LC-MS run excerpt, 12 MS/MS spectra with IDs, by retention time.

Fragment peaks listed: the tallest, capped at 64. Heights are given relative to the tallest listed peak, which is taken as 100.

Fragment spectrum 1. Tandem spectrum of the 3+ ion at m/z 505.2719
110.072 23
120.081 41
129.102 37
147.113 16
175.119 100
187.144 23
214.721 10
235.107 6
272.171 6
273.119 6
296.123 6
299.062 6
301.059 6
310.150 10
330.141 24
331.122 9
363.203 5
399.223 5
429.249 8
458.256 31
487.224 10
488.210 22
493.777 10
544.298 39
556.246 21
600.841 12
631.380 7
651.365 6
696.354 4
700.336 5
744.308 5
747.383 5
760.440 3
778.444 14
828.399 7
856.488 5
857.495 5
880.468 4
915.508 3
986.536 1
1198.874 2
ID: [Gln->pyro-Glu]-QTTITAHFTKGPTK
Confidence: 0.99
Cleavages seen: 8 of 13
Organism: Mus musculus
Annotated peaks: immonium H = 110.072, immonium F = 120.081, y1-H2O = 129.102, y1 = 147.113, b3-H2O = 296.123, TAH internal = 310.150, y8(2+) = 458.256, y9(2+) = 493.777, y10(2+) = 544.298, y11(2+) = 600.841, y6 = 631.380, y12(2+) = 651.365, y7-H2O = 760.440, y7 = 778.444, y8 = 915.508, y9 = 986.536

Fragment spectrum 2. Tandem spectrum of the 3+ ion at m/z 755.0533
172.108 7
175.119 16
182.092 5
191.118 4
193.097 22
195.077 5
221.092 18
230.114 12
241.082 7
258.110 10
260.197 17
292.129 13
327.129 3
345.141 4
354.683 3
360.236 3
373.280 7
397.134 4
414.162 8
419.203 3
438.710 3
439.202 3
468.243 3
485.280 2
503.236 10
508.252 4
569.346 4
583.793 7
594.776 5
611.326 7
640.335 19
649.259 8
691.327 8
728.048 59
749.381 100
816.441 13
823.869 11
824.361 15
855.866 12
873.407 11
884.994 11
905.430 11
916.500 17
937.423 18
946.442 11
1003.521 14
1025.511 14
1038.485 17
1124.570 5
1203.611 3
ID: QESSPHGTPQRPVDM[Oxidation]VQLLK
Confidence: 0.90
Cleavages seen: 6 of 19
Organism: Mus musculus
Annotated peaks: a2 = 230.114, b2-NH3 = 241.082, b2 = 258.110, y2 = 260.197, b3-H2O = 327.129, b3 = 345.141, y3 = 373.280, b4-H2O = 414.162, b11-NH3(2+) = 594.776, b6-NH3 = 649.259, prec-NH3(3+) = 749.381, b15-NH3(2+) = 823.869, b8 = 824.361, b16-NH3(2+) = 873.407, y16(2+) = 916.500, b17-NH3(2+) = 937.423, y18(2+) = 1003.521

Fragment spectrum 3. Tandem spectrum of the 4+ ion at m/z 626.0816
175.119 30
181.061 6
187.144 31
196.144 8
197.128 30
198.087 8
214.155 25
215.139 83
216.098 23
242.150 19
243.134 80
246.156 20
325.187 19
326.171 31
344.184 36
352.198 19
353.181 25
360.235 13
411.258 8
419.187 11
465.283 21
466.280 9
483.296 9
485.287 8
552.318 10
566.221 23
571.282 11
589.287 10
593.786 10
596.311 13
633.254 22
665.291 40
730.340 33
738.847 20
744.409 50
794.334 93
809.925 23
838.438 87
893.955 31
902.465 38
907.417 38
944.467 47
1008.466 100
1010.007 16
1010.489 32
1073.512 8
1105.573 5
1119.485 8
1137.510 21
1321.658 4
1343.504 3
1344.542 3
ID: QLGAISQQGMSVQLRVPHSEHAK
Confidence: 0.90
Cleavages seen: 7 of 22
Organism: Mus musculus
Annotated peaks: a2 = 214.155, b2 = 242.150, b4-H2O = 352.198, b4-NH3 = 353.181, b5-H2O = 465.283, b5 = 483.296, b6-H2O = 552.318, y5 = 571.282, y13(2+) = 744.409, y14(2+) = 809.925, y15(2+) = 838.438, y16-NH3(2+) = 893.955, y16(2+) = 902.465, y18(2+) = 1010.007

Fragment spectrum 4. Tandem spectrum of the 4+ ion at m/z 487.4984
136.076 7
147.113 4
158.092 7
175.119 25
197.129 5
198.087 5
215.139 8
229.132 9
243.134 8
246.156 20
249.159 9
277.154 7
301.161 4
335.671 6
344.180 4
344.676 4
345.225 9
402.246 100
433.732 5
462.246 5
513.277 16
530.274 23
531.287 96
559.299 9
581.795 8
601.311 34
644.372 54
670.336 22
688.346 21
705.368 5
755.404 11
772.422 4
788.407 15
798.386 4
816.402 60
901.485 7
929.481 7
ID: YLLRRDDTEPEPWTR
Confidence: 0.90
Cleavages seen: 6 of 14
Organism: Mus musculus
Annotated peaks: immonium Y = 136.076, y1-NH3 = 158.092, y1 = 175.119, a2 = 249.159, b2 = 277.154, y5-H2O(2+) = 335.671, y5(2+) = 344.676, y3 = 462.246, y4 = 559.299, b9(2+) = 581.795, y5-H2O = 670.336, y5 = 688.346
Apparently also in the isolation window: MRLEASQLEGVAR/3 at m/z 487.26, with y2 = 246.156, y3 = 345.225, y4 = 402.246, b4 = 530.274, y5 = 531.287, b5 = 601.311, y6 = 644.372, b7 = 816.402, b8 = 929.481

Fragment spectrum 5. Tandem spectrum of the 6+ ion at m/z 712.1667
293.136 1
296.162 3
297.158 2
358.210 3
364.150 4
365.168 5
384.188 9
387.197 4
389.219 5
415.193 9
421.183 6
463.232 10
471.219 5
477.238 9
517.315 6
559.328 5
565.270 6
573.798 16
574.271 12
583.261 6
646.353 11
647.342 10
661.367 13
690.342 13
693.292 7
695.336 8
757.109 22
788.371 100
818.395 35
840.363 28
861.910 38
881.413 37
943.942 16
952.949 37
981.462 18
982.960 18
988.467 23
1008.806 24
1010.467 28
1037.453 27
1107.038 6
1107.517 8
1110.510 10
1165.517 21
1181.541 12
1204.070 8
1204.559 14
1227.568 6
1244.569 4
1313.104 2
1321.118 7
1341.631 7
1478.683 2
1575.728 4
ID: FGSPHADQLGFSPSAQPHGHTFNQSSSSQWRQDALSSQR
Confidence: 0.90
Cleavages seen: 11 of 38
Organism: Mus musculus
Annotated peaks: AQP internal = 297.158, PSAQ internal = 384.188, PHAD internal = 421.183, y4 = 477.238, y6 = 661.367, y14(2+) = 818.395, b8 = 840.363, y15(2+) = 861.910, y17(2+) = 982.960, y27(3+) = 1008.806, b10 = 1010.467, y21(2+) = 1204.070, b12 = 1244.569, y23(2+) = 1321.118, b13 = 1341.631
Apparently also in the isolation window: ELAEDGYSGVEVR/2 at m/z 712.34, with y6 = 646.353, y9 = 981.462, y10 = 1110.510, y11 = 1181.541

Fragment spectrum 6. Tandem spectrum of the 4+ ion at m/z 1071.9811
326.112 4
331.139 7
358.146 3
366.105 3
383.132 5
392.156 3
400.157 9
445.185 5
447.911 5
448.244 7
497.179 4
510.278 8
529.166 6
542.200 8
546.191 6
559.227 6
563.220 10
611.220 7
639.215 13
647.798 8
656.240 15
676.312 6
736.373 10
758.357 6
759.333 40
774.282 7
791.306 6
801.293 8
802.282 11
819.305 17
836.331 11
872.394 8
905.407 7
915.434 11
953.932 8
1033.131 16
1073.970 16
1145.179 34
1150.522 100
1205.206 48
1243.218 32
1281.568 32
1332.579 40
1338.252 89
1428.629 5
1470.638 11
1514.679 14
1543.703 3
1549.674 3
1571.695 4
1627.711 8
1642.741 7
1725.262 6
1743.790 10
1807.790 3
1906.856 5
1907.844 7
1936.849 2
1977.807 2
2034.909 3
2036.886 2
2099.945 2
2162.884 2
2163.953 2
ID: SWGNNNYPQQRPEPYYQQQYTQYGHNQRPPYGYY
Confidence: 0.90
Cleavages seen: 15 of 33
Organism: Mus musculus
Annotated peaks: b3 = 331.139, NNY internal = 392.156, GNNN internal = 400.157, b4 = 445.185, PQQR internal = 510.278, b5-NH3 = 542.200, b5 = 559.227, y10(2+) = 647.798, b6-NH3 = 656.240, y11(2+) = 676.312, PQQRPE internal = 736.373, y6 = 759.333, b7-NH3 = 819.305, b7 = 836.331, y14(2+) = 872.394, y21(3+) = 905.407, y7 = 915.434, y15(2+) = 953.932, y27(3+) = 1150.522, y23(2+) = 1470.638, y12 = 1514.679, a13 = 1543.703, b13 = 1571.695, y13 = 1642.741, y14 = 1743.790, y15 = 1906.856, y15 13C = 1907.844, y16 = 2034.909

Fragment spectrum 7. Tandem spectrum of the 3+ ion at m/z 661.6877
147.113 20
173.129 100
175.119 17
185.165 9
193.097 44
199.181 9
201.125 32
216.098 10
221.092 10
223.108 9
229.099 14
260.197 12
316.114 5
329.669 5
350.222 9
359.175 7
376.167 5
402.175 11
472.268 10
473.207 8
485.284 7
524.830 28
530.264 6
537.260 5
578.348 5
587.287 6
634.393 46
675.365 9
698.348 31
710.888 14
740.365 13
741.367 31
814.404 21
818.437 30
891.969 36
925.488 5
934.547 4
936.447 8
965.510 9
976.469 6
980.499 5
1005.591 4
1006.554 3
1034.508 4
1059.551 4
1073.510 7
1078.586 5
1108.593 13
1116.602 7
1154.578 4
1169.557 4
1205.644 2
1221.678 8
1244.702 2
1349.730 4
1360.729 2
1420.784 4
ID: TVFSQAQLCALKDRFQK
Confidence: 0.99
Cleavages seen: 10 of 16
Annotated peaks: y1 = 147.113, a2 = 173.129, b2 = 201.125, y4 = 578.348, y11(2+) = 675.365, y12(2+) = 710.888, y14(2+) = 818.437, y15(2+) = 891.969, y7 = 934.547, y8 = 1005.591, y9 = 1108.593, y10 = 1221.678, y11 = 1349.730, y12 = 1420.784

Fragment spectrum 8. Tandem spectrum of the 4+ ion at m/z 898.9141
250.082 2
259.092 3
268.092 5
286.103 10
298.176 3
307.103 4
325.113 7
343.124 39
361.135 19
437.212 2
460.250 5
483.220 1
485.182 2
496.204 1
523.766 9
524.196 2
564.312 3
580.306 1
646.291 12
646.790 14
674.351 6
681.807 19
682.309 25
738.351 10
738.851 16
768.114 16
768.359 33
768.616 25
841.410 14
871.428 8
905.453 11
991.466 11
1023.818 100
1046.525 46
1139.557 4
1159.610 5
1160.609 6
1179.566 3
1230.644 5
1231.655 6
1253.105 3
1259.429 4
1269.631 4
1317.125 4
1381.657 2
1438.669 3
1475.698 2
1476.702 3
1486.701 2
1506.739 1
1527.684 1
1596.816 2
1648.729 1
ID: [Acetyl]-SSSGYPPNQGAFSTEQSRYPSHSVQYTFPSTR
Confidence: 0.90
Cleavages seen: 9 of 31
Organism: Mus musculus
Annotated peaks: b3-H2O = 286.103, b4-H2O = 343.124, b4 = 361.135, PPNQ internal = 437.212, y4 = 460.250, a5 = 496.204, b5 = 524.196, y7 = 871.428, y26(3+) = 991.466, y27(3+) = 1023.818, y20(2+) = 1179.566, y21(2+) = 1253.105, y23(2+) = 1317.125, y26(2+) = 1486.701, y13 = 1506.739

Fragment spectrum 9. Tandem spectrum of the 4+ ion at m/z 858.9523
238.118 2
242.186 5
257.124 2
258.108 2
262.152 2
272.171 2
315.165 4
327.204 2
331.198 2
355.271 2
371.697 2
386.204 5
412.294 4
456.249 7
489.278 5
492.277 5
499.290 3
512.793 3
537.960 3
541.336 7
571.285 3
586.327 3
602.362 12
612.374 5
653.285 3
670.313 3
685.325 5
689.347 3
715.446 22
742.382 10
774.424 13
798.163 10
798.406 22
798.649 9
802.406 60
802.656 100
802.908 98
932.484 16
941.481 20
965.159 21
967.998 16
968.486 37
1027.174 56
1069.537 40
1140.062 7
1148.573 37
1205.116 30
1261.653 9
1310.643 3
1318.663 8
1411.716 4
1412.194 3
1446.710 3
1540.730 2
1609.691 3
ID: LIKGEAGQNLLETMAHDRLSQSGHMLLNLSR
Confidence: 0.99
Cleavages seen: 19 of 30
Organism: Mus musculus
Annotated peaks: AGQ internal = 257.124, GEA internal = 258.108, y2 = 262.152, KGE internal = 315.165, b3 = 355.271, KGEA internal = 386.204, b4 = 412.294, b9(2+) = 456.249, y4 = 489.278, y8(2+) = 492.277, b10(2+) = 512.793, y14(3+) = 537.960, b5 = 541.336, y5 = 602.362, b6 = 612.374, y18(3+) = 689.347, y6 = 715.446, b22(3+) = 798.406, y29(4+) = 802.406, y29(4+) 13C = 802.656, y29(4+) 13C2 = 802.908, y16(2+) = 932.484, y17(2+) = 967.998, y29(3+) = 1069.537, y20-NH3(2+) = 1140.062, y20(2+) = 1148.573, y21(2+) = 1205.116, y22(2+) = 1261.653, y23(2+) = 1318.663, y26(2+) = 1446.710

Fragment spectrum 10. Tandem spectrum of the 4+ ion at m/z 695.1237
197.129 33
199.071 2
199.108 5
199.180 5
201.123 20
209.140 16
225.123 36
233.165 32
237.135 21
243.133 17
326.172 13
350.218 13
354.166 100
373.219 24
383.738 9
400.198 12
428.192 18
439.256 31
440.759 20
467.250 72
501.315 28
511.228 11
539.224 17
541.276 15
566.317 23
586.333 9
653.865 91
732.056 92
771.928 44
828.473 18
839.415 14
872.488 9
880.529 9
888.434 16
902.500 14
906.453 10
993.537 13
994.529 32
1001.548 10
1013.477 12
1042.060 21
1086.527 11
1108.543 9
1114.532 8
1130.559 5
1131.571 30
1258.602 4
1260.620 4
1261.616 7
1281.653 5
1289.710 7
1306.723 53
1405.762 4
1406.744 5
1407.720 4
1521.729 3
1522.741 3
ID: [Gln->pyro-Glu]-QLELVEPSGWIHVPLTDNHKKPTR
Confidence: 0.99
Cleavages seen: 13 of 23
Organism: Mus musculus
Annotated peaks: a2 = 197.129, PT internal = 199.108, HV-CO internal = 209.140, b2 = 225.123, HV internal = 237.135, LE internal = 243.133, a3 = 326.172, IHV internal = 350.218, b3 = 354.166, y3 = 373.219, y6(2+) = 383.738, PSGW internal = 428.192, a4 = 439.256, y7(2+) = 440.759, b4 = 467.250, y4 = 501.315, PSGWI internal = 541.276, b5 = 566.317, y11(2+) = 653.865, y13(2+) = 771.928, y14(2+) = 828.473, y17(2+) = 993.537, y18(2+) = 1042.060, y11 = 1306.723

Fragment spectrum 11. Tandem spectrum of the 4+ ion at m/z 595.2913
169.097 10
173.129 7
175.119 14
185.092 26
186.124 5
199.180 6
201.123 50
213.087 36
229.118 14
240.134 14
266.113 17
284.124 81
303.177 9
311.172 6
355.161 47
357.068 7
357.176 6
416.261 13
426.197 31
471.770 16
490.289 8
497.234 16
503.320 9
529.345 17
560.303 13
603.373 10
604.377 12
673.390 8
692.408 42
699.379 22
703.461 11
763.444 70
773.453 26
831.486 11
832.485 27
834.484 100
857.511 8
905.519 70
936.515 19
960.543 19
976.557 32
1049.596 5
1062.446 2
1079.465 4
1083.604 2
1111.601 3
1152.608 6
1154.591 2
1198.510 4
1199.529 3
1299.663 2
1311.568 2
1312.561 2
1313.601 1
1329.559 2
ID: MNCDRVFNVFCLYGNVEKVK
Confidence: 0.90
Cleavages seen: 6 of 19
Organism: Mus musculus
Annotated peaks: y4 = 503.320, y7 = 773.453, y8 = 936.515, y9 = 1049.596, b9-NH3 = 1062.446, b9 = 1079.465, y10 = 1152.608, y11 = 1299.663, b11 = 1329.559

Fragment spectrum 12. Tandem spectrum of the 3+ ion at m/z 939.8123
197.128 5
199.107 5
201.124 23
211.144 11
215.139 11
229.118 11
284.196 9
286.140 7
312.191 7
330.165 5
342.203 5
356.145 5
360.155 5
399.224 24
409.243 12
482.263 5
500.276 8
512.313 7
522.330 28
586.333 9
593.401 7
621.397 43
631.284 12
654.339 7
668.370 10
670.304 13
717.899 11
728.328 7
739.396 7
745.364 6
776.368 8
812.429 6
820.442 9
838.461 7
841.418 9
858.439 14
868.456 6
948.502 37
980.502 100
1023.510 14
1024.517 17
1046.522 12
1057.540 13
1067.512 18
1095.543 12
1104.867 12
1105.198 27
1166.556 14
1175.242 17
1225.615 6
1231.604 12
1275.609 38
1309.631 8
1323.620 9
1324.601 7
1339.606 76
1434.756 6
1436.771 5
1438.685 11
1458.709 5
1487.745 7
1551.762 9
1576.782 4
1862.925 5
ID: GIIDLTNMPPTILVPHAGGTSTPPM[Oxidation]DR
Confidence: 0.90
Cleavages seen: 9 of 26
Organism: Mus musculus
Annotated peaks: b3 = 284.196, STP internal = 286.140, PTI internal = 312.191, DLT internal = 330.165, IID internal = 342.203, b4 = 399.224, PPTI internal = 409.243, b5 = 512.313, PPTIL internal = 522.330, PPTILV internal = 621.397, y5 = 631.284, y13(2+) = 670.304, y15(2+) = 776.368, b8-NH3 = 841.418, b8 = 858.439, y19-CH4SO(2+) = 948.502, y19(2+) = 980.502, y13-CH4SO = 1275.609, y13 = 1339.606, y14 = 1438.685, y15 = 1551.762, y18 = 1862.925

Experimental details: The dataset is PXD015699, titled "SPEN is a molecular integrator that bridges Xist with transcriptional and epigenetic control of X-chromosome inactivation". Species of origin: Mus musculus. Experimental condition: material: nuclear extract; extract: GFP-trap immunoprecipitate. Digestion of the proteins employed trypsin. The peptide ions were fragmented by HCD; the mass spectrometer was Q Exactive HF-X.